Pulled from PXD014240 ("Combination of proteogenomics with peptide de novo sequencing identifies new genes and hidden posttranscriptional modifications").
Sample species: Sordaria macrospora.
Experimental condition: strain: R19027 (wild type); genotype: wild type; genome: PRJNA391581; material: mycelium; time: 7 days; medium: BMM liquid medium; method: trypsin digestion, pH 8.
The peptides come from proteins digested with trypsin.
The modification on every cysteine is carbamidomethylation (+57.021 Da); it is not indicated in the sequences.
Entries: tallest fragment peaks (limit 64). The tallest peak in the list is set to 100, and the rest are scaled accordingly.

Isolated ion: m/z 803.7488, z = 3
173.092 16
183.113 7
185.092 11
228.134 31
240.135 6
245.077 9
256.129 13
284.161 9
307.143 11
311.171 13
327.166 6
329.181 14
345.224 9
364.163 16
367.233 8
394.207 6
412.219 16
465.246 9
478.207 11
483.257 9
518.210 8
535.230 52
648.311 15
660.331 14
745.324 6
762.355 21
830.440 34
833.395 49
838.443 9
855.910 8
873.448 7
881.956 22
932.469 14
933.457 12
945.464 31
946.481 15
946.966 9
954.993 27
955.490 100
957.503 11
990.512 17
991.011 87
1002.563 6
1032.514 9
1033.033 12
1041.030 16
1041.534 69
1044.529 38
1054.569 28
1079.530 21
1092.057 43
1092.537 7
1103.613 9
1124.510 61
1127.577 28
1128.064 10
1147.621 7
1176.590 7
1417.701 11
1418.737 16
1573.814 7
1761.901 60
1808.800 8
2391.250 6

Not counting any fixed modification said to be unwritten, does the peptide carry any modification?
None to report.

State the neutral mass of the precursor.
2408.225 Da, calculated as (m/z − 1.00728) × 3.

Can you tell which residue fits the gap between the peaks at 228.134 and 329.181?
Delta = 101.047; match: threonine (T) (residue mass 101.048).

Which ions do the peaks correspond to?
m/z 307.143: y2
m/z 364.163: y3
m/z 478.207: y4
m/z 535.230: y5
m/z 648.311: y6
m/z 762.355: y7
m/z 833.395: y8
m/z 932.469: y9
m/z 1079.530: y10
m/z 1417.701: y13
m/z 1573.814: y14
m/z 954.993: y17²⁺
m/z 990.512: y18²⁺
m/z 1041.030: y19²⁺
m/z 1176.590: y22²⁺
m/z 228.134: b3
m/z 329.181: b4
m/z 1761.901: b17
m/z 518.210: y5-NH3
m/z 745.324: y7-NH3
m/z 946.481: y17-NH3²⁺
m/z 1032.514: y19-NH3²⁺
m/z 311.171: b4-H2O
m/z 412.219: b5-H2O
m/z 483.257: b6-H2O
m/z 957.503: b19-H2O²⁺

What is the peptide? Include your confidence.
GVATTAFSTRPQIFVANIGNGCK, probability 99%

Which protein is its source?
Spore coat protein SP96 (SMACR_04148, A0A8S8ZQ70), residues 174 to 196.

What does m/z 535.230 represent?
What appears at m/z 535.230 is y5, namely the last 5 residues (GNGCK), charge 1+.

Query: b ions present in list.
b3, b4 and b17.